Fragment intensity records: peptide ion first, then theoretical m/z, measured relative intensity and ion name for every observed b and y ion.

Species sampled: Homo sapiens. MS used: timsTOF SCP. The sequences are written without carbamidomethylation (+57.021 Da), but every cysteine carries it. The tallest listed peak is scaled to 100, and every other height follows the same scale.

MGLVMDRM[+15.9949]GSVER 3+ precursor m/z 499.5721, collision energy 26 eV
302.153 50 b3
425.714 40 y7^2+
483.227 63 y8^2+
547.283 21 y5
548.747 50 y9^2+
598.282 100 y10^2+
654.824 55 y11^2+
683.334 71 y12^2+
803.390 66 b7
850.420 36 y7

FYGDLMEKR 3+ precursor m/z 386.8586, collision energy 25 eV
282.152 58 y4^2+
303.214 84 y2
311.139 54 b2
396.208 100 y6^2+
432.257 63 y3
563.297 36 y4
676.381 72 y5
791.408 12 y6
848.429 10 y7

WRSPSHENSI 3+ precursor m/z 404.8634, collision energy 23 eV
343.188 49 b2
376.185 100 b6^2+
430.220 62 b3
440.707 67 b7^2+
497.728 75 b8^2+
527.273 38 b4
541.244 73 b9^2+
614.305 37 b5
751.363 49 b6